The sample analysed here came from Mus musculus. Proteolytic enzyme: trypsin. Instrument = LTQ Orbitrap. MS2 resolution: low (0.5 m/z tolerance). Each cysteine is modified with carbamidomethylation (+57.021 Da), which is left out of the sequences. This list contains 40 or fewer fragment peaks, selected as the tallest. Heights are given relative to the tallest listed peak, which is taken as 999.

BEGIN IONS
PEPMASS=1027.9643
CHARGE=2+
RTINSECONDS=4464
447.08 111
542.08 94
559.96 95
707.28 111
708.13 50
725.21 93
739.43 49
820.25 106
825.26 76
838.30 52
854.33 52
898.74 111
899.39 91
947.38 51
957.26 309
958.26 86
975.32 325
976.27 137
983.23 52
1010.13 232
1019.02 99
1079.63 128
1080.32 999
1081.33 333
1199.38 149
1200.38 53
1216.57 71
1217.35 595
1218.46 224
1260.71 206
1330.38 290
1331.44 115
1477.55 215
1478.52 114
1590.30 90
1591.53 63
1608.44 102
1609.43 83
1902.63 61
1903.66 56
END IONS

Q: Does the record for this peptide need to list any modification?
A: Yes. Modification entry: a heavy SILAC label on K16.

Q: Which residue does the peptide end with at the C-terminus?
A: Lysine, symbol K.

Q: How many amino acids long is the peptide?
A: Residues: 16.

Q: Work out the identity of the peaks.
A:
  447.08 y3
  559.96 b5-H2O
  707.28 b6-H2O or y5-H2O
  725.21 y5 or b6
  739.43 y11^2+
  820.25 b7-H2O
  825.26 y13^2+
  838.30 b7
  854.33 y6
  898.74 y14^2+
  947.38 a8
  957.26 b8-H2O
  958.26 b8-H2O iso1
  975.32 b8
  976.27 b8 iso1
  983.23 y7
  1019.02 prec-H2O^2+
  1080.32 y8
  1081.33 y8 iso1
  1199.38 y9-H2O
  1217.35 y9
  1218.46 y9 iso1
  1330.38 y10 or b11
  1477.55 y11
  1478.52 y11 iso1
  1608.44 b13
  1609.43 b13 iso1
  1902.63 b15
  1903.66 b15 iso1

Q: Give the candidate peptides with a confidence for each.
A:
1. EEFTAFLHPEEYDYMK(+6.02) (confidence 99%)

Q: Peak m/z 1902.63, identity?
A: m/z 1902.63 is due to b15, that is, the first 15 residues (EEFTAFLHPEEYDYM), charge 1+.

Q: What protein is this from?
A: Calumenin (Calu, O35887), residues 174 to 189.

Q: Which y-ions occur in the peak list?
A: y3, y6, y7, y8, y9, y11, y13 and y14.